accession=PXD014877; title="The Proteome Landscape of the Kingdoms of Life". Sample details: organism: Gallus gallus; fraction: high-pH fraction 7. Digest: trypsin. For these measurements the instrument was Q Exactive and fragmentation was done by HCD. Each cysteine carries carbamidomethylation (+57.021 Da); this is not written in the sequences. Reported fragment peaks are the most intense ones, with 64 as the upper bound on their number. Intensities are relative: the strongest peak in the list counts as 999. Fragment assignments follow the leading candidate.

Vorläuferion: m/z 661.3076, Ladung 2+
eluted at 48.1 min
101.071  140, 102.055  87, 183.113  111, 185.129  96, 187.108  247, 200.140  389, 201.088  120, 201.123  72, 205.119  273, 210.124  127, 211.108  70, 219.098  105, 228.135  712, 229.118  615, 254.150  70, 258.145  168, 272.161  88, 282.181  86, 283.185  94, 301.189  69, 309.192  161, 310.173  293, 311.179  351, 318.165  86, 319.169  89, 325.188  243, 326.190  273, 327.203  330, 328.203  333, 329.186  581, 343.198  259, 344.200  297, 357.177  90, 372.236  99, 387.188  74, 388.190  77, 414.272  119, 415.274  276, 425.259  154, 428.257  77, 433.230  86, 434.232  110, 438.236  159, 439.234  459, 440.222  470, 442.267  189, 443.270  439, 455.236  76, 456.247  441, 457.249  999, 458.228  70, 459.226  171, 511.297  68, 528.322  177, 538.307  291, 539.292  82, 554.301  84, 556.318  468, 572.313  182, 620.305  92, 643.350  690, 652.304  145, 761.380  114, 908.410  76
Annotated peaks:
101.071: a1
102.055: immonium E
652.304: precursor-18^2
761.380: y6
908.410: y7
Putative IDs:
- QGEVM(ox)ESLEQR	0.30